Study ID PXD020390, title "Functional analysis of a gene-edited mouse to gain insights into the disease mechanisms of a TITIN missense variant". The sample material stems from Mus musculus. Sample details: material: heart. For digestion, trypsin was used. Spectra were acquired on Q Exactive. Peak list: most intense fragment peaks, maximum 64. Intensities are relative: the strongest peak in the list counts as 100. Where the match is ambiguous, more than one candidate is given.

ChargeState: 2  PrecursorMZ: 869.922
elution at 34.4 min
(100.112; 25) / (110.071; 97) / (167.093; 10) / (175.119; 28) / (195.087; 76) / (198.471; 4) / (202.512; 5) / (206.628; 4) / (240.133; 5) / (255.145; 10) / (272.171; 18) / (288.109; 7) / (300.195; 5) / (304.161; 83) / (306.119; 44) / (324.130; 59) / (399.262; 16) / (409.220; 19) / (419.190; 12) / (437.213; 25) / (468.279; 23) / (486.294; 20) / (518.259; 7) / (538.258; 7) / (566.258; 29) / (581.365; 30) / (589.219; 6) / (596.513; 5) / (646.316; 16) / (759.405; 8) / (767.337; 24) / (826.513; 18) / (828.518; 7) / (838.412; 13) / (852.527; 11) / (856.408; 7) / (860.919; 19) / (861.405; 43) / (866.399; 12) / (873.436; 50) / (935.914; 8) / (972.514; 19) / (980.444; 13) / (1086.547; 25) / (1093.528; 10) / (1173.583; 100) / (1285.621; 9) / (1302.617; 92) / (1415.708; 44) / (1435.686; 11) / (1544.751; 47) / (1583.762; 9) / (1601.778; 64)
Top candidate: HGEIESNVNLQVDER
Probability correct: 99%
Modified residues: none | Chemical formula: C71H115N23O28 | Calculated monoisotopic mass: 1737.8282 Da | Protein: Titin (Ttn, A2ASS6) | Observed mass: 1737.829 Da | Order not fixed by the main ion series: none
Peak annotations:
- 175.119: y1+
- 304.161: y2+
- 419.190: y3+
- 518.259: y4+
- 646.316: y5+
- 759.405: y6+
- 873.436: y7+
- 972.514: y8+
- 1086.547: y9+
- 1173.583: y10+
- 1302.617: y11+
- 1415.708: y12+
- 1544.751: y13+
- 1601.778: y14+
- 195.087: b2+
- 324.130: b3+
- 437.213: b4+
- 566.258: b5+
- 767.337: b7+
- 866.399: b8+
- 980.444: b9+
- 1093.528: b10+
- 1435.686: b13+
- 856.408: y7-NH3+
- 1285.621: y11-NH3+
- 1583.762: y14-H2O+
- 306.119: b3-H2O+
- 538.258: b10-H2O++
- 167.093: a2+
- 409.220: a4+
- 860.919: precursor-H2O++
- 861.405: precursor-NH3++
- 110.071: H immonium